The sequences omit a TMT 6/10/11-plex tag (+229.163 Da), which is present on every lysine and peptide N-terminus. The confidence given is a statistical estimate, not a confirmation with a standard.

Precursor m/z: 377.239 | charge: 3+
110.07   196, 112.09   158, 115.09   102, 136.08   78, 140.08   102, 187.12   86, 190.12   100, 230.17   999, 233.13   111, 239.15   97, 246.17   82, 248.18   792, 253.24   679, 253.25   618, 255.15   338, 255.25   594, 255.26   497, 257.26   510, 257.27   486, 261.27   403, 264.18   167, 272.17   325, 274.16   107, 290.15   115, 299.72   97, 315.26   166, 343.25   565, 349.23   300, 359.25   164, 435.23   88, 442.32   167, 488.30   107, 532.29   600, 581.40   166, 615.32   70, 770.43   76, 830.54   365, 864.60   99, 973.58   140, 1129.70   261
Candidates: {"LVRPYPR": "99%"}
Chemical formula: C50[13C]4H89N14[15N]O11 | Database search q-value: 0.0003 | Precursor neutral mass: 1128.695 Da | Residues whose order the peaks leave open: P6-R7
Marked peaks:
- immonium R-NH3, 112.09
- immonium Y, 136.08
- intact tag, 230.17
- y2-NH3, 255.15
- y2, 272.17
- b3²⁺, 299.72
- a1, 315.26
- b1, 343.25
- y3, 435.23
- b2, 442.32
- y4, 532.29
- b3-NH3, 581.40
- y6-NH3, 770.43
- precursor, 1129.70

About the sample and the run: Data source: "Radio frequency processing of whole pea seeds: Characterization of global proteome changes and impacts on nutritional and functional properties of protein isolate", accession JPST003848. Source species: Lathyrus oleraceus subsp. oleraceus. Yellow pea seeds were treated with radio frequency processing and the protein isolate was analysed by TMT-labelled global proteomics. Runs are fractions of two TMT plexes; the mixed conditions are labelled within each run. Recorded for this sample: material: seed protein isolate. The digest was prepared with trypsin. Data were collected on Q Exactive.